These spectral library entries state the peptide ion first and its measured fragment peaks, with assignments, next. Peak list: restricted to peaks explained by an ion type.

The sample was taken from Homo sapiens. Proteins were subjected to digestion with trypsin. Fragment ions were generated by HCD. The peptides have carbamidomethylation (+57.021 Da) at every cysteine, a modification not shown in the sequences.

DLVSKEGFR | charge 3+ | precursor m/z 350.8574
120.081 15 immonium F
159.113 6 int(VS-CO)
175.119 20 y1
187.108 5 int(VS)
201.124 100 a2
216.135 12 int(SK)
229.119 13 b2
310.176 13 b3-H2O
318.677 15 y5++
362.193 41 y6++
379.210 24 y3
411.728 25 y7++
490.239 6 y4-H2O
508.252 44 y4
636.346 14 y5
723.380 25 y6
Confidence: 99%